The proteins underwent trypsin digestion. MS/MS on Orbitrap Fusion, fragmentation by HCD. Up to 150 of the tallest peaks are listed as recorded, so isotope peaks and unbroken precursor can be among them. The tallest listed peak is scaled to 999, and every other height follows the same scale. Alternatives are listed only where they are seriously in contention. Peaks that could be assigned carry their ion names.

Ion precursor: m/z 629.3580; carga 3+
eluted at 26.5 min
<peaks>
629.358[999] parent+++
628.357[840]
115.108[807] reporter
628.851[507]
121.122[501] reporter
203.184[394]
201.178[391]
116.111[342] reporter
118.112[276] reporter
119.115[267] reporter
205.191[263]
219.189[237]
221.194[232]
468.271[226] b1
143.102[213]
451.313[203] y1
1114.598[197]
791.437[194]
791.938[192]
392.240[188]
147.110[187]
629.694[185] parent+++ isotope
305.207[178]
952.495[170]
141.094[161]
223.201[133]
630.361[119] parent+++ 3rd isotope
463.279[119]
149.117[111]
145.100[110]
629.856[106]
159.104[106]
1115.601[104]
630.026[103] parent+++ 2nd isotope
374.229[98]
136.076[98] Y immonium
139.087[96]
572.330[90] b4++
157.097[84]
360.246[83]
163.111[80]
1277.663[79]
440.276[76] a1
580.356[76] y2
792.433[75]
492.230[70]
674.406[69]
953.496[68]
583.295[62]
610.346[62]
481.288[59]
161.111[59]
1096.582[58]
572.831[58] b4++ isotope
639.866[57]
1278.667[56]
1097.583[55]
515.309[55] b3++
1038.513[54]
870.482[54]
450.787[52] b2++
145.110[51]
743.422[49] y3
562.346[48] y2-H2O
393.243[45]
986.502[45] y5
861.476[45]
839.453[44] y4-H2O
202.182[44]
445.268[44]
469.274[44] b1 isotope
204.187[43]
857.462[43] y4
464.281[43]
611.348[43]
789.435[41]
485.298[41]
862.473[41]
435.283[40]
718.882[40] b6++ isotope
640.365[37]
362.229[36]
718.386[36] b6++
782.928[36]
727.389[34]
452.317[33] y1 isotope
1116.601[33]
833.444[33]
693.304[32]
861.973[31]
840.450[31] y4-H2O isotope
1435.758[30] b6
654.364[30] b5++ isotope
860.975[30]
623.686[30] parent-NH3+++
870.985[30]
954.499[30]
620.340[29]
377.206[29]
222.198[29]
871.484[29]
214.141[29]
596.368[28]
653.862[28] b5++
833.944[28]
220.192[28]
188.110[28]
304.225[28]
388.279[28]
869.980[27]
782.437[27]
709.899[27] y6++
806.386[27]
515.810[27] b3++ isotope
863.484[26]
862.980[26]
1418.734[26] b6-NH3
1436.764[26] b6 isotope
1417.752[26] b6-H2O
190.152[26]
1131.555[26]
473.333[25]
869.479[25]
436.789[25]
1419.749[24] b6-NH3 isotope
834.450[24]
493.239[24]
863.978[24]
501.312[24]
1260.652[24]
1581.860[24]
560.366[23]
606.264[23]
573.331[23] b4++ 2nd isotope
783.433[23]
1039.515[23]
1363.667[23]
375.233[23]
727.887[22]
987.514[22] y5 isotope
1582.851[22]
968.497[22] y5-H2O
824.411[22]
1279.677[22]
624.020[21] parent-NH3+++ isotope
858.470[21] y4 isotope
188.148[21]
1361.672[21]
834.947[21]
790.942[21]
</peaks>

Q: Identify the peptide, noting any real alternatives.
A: [+304.2054]-YK[+304.2054]ENYEK[+304.2054]
Estimated probability: 99%

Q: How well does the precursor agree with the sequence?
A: The calculated m/z is 629.3644, so the error is -10.2 ppm.

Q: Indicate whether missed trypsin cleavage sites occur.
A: 1, located after K2.

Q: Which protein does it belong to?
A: Nebulin isoform 3 (A0A481BBQ7), residues 382 to 388; it is shared, with other genes numbering 20.

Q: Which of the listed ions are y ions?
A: y1, y2, y3, y4, y5 and y6.